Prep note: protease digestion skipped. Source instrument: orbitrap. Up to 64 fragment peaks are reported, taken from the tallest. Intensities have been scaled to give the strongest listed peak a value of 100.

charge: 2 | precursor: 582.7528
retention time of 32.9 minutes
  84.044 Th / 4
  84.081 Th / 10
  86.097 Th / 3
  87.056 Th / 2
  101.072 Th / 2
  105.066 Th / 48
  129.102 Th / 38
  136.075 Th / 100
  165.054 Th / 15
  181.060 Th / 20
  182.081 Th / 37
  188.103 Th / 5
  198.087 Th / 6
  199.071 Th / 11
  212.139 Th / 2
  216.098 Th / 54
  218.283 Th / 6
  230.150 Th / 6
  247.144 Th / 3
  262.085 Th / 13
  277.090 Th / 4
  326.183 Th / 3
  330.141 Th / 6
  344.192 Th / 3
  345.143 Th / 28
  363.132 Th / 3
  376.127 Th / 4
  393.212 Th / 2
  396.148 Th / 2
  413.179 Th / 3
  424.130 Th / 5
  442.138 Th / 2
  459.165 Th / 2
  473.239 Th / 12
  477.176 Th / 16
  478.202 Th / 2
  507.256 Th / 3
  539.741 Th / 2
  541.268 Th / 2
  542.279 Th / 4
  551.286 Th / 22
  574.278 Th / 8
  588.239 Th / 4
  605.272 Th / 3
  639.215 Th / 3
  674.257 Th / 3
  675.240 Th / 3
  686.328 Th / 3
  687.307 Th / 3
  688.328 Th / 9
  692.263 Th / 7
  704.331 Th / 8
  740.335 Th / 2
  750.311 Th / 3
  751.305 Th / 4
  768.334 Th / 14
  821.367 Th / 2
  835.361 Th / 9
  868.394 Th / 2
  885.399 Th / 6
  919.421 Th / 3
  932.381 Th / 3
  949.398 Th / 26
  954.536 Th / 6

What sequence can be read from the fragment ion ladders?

Neutral mass 1163.491 Da (precursor m/z 582.7528, 2+).

y ions, from the C-terminus, starting at water plus a proton (19.018):
y1 182.081: +163.063 = Y
y2 345.143: +163.062 = Y
y3 473.239: +128.096 = K
y4 574.278: +101.039 = T
y5 688.328: +114.050 = N
y6 835.361: +147.033 = M(+15.99)
y7 949.398: +114.037 = N
Intact peptide (MH+) less the final y ion: 215.10 = a gap that could be N + T, or Q + S

The b ladder begins at 1.007 (a proton) and is read from the N-terminus:
b2 216.098: +215.091 = a gap that could be N + T, or Q + S
b3 330.141: +114.043 = N
b4 477.176: +147.035 = M(+15.99)
b6 692.263: +215.087 = a gap that could be N + T, or Q + S
Gap between the last b ion and the whole peptide (MH+, less water): 454.22 = an open gap

Combined: (215.091 Da)NM[+15.9949]NTKYY. These steps give only the mass of each gap.

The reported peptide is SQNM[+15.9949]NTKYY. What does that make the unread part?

The gap of 215.091 is SQ, calculated 215.091.
Total: 1163.492 Da calculated, 1163.491 Da from the precursor.

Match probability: 0.99
Peak annotations: y1 at 182.081, y2 at 345.143, y3 at 473.239, y4 at 574.278, y5 at 688.328, y6 at 835.361, y7 at 949.398, b2 at 216.098, b3 at 330.141, b4 at 477.176, b6 at 692.263, y7-NH3 at 932.381, b2-H2O at 198.087, b2-NH3 at 199.071, b4-CH4SO at 413.179, b4-H2O at 459.165, b6-H2O at 674.257, b6-NH3 at 675.240, b8-CH4SO at 919.421, a2 at 188.103, int(TK-H2O) at 212.139, int(TK) at 230.150, int(NM[+15.9949]) at 262.085, int(NTK-H2O) at 326.183, int(NTK) at 344.192, int(M[+15.9949]NT) at 363.132, int(NM[+15.9949]N) at 376.127, int(TKY) at 393.212, int(NTKY) at 507.256, imm Q-NH3 at 84.044, imm K-NH3 at 84.081, imm N at 87.056, imm Q at 101.072, imm Y at 136.075